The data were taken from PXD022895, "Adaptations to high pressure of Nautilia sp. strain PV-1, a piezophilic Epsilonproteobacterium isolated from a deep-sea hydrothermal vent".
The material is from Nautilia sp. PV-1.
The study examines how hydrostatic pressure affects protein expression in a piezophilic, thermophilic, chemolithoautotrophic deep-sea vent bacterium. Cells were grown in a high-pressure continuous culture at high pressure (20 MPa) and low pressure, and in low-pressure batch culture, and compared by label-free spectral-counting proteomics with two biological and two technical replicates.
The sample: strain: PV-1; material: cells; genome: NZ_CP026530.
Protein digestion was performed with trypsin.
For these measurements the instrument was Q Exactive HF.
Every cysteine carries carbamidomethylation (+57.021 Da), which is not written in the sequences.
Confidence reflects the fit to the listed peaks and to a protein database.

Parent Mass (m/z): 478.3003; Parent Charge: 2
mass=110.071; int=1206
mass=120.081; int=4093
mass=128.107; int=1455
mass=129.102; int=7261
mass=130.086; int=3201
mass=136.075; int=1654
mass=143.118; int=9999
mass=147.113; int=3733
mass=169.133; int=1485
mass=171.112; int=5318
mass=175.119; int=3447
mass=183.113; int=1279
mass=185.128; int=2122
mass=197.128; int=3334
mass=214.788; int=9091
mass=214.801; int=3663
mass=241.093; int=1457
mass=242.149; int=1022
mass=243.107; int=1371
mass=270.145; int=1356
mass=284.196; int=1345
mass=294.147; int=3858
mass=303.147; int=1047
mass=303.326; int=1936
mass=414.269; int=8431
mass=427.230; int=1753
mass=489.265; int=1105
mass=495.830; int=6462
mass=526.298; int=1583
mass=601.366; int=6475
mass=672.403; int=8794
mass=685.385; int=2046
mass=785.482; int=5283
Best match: AVIAGGQLVK [very likely]
Modified residues: none; Precursor mass error: -0.2 ppm; Backbone bonds with an ion: 4 of 9; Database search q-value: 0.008; From protein: Rhodanese domain-containing protein (NAMH_0579, B9L8N8); Location: 121-130; Precursor neutral mass: 954.586 Da
What each peak is:
mass=110.071; int=1206; assignment=?
mass=120.081; int=4093; assignment=?
mass=128.107; int=1455; assignment=?
mass=129.102; int=7261; assignment=y1-H2O
mass=130.086; int=3201; assignment=y1-NH3
mass=136.075; int=1654; assignment=?
mass=143.118; int=9999; assignment=a2
mass=147.113; int=3733; assignment=y1
mass=169.133; int=1485; assignment=?
mass=171.112; int=5318; assignment=b2
mass=175.119; int=3447; assignment=?
mass=183.113; int=1279; assignment=?
mass=185.128; int=2122; assignment=?
mass=197.128; int=3334; assignment=?
mass=214.788; int=9091; assignment=?
mass=214.801; int=3663; assignment=?
mass=241.093; int=1457; assignment=?
mass=242.149; int=1022; assignment=internal-IAG
mass=243.107; int=1371; assignment=internal-GGQ
mass=270.145; int=1356; assignment=?
mass=284.196; int=1345; assignment=b3
mass=294.147; int=3858; assignment=?
mass=303.147; int=1047; assignment=?
mass=303.326; int=1936; assignment=?
mass=414.269; int=8431; assignment=?
mass=427.230; int=1753; assignment=?
mass=489.265; int=1105; assignment=?
mass=495.830; int=6462; assignment=?
mass=526.298; int=1583; assignment=?
mass=601.366; int=6475; assignment=y6
mass=672.403; int=8794; assignment=y7
mass=685.385; int=2046; assignment=?
mass=785.482; int=5283; assignment=y8